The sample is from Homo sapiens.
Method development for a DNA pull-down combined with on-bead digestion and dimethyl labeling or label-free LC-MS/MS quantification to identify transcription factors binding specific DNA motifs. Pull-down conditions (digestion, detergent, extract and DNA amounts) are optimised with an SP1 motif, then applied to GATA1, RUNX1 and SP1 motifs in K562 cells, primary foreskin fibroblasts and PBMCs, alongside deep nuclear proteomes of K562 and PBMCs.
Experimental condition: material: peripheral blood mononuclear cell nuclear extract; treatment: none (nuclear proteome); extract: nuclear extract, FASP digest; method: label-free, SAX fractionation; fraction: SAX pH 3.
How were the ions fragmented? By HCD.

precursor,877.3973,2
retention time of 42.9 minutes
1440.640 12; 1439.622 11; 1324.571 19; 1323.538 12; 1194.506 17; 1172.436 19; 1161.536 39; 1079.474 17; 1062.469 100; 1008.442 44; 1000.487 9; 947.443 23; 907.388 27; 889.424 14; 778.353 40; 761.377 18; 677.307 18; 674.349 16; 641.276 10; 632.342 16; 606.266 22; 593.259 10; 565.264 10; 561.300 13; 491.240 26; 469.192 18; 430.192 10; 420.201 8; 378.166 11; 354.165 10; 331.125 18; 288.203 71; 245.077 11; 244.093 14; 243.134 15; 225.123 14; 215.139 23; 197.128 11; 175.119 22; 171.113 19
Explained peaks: 1062.469 y9+, 288.203 y2+, 1161.536 y10+, 947.443 y8+, 175.119 y1+, 331.125 internal SQD, 674.349 y5+, 378.166 internal DYV, 1439.622 y12+, 430.192 b4+, 565.264 a5+, 593.259 b5+
Putative peptide: VSQDYVN[Deamidated]GTDQEEIR
Estimated confidence: 99%
Mods: deamidation on N7
Molecular formula: C72H112N20O31
Calculated mass: 1752.7802 Da
Matched intensity: 41%
Cleavages seen: 8 of 14
Source protein: Mediator of RNA polymerase II transcription subunit 28 (MED28, Q9H204)
Protein's organism: Homo sapiens
Precursor neutral mass: 1752.780 Da
Residues the ladder does not order: V1-Q3, G8-D10, Q11-E13